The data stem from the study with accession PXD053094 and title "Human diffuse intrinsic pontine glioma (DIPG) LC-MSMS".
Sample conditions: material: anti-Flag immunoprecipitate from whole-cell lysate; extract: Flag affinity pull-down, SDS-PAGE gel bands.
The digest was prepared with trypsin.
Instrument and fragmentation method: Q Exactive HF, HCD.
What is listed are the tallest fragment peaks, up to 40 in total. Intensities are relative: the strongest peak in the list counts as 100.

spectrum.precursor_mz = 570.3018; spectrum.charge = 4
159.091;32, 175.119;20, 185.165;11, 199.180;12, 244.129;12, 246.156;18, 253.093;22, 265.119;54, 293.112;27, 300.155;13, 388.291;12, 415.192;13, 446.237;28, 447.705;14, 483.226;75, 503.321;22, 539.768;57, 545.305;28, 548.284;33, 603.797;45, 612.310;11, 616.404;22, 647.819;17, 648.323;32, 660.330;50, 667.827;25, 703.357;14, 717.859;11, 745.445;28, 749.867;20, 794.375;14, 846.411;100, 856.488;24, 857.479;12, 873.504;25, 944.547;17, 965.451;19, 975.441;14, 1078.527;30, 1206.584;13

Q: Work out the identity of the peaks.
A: 244.129 internal DK, 253.093 b2, 388.291 y3, 447.705 b7^2, 483.226 b8^2, 503.321 y4, 539.768 b9^2, 603.797 b10^2, 616.404 y5, 667.827 b11^2, 745.445 y6, 873.504 y7, 944.547 y8, 965.451 b8, 1078.527 b9, 1206.584 b10

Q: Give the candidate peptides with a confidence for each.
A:
1. DHENRLEALQQAQEIDKLK | 0.99

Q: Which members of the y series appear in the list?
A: y3, y4, y5, y6, y7 and y8.

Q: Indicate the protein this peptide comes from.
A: Ribosome quality control complex subunit NEMF (NEMF, O60524), residues 329 to 347.

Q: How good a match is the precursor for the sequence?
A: Error +3.0 ppm vs. calculated m/z 570.3001.